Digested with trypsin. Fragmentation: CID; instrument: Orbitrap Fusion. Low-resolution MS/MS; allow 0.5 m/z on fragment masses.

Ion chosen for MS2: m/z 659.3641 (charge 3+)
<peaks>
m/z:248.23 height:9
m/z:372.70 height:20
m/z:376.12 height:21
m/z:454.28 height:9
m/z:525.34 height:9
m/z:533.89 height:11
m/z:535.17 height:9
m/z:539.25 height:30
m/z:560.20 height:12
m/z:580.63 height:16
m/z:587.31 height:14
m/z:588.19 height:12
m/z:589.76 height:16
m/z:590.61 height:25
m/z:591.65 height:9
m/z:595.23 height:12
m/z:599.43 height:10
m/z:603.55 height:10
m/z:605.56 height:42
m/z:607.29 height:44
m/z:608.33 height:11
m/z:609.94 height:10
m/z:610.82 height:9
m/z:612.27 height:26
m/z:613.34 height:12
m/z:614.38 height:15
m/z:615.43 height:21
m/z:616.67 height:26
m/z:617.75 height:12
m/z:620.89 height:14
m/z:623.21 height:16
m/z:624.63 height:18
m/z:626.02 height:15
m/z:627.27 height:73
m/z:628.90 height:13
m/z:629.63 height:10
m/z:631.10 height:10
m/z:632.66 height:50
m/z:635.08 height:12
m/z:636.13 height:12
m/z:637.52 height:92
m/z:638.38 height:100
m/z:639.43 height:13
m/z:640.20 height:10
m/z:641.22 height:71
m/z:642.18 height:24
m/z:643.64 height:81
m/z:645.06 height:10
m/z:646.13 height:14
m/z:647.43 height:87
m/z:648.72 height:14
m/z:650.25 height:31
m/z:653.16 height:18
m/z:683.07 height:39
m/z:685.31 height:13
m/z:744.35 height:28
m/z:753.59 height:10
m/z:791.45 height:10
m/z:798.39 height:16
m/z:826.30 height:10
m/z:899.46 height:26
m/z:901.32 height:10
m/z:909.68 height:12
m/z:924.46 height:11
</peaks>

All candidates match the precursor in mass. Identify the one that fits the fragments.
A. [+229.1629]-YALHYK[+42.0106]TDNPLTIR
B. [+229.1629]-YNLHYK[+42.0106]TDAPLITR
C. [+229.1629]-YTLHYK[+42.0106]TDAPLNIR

Final answer: C, [+229.1629]-YTLHYK[+42.0106]TDAPLNIR. b and y ions that find a matching peak: 3 for A, 3 for B and 15 for C.

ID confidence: very strong
What each peak is:
y5	612.27
y7 +DA	798.39
y8 +T	899.46
y9++ +K[+42.0106]	535.17
y10++ +Y	616.67
y11++ +H	685.31
b3 +[+229.1629]-YTL	607.29
b4 +H	744.35
b4++	372.70
b5++ +Y	454.28
b6++ +K[+42.0106]	539.25
b7++ +T	589.76
b8++ +D	647.43
b9++ +A	683.07
b8-H2O++	638.38
b3 isotope	608.33
y5 isotope	613.34